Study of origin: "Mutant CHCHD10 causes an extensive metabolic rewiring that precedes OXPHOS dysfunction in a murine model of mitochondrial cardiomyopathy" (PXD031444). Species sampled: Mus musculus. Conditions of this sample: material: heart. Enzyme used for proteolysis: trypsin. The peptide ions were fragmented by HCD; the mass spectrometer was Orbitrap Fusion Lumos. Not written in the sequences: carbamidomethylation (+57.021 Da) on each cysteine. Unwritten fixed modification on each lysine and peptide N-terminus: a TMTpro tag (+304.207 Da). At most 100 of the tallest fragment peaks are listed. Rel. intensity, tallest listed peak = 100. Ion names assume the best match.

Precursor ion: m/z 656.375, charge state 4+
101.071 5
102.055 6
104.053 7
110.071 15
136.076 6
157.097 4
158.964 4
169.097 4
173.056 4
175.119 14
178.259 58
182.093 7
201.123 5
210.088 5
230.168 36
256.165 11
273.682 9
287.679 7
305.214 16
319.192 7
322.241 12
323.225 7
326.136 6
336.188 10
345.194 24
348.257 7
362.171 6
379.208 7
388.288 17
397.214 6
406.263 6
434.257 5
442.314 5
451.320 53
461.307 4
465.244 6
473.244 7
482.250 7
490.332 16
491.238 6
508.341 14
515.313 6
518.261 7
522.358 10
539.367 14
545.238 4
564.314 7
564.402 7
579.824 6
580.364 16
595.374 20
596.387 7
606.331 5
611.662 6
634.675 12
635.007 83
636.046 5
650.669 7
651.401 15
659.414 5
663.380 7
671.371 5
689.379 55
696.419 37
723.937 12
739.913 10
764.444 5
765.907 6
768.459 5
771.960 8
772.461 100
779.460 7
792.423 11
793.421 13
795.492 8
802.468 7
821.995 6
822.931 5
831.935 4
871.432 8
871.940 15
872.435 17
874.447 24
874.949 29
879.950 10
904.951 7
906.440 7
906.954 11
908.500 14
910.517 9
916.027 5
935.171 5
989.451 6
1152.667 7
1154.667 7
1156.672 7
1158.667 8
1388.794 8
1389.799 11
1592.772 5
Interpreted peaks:
* 451.32 = y(1) +K
* 442.31 = y(2)^2 +K
* 539.37 = y(4)^2 +PP
* 596.39 = y(5)^2 +N
* 916.03 = y(12)^2
* 465.24 = b(1) +C
* 564.31 = b(2) +V
* 663.38 = b(3) +V
* 792.42 = b(4) +E
* 102.06 = imm(E)
* 305.21 = intact tag
First choice: CVVEPAAGDLDNPPKK (prob. 90%)
Mods: only the fixed ones
Elemental formula: C97[13C]21H195N23[15N]6O34S
Calculated mass: 2621.4669 Da
From protein: Inositol 1,4,5-trisphosphate-gated calcium channel ITPR3 (Itpr3, P70227)
Observed mass: 2621.471 Da
Residues the ladder does not order: P5-D11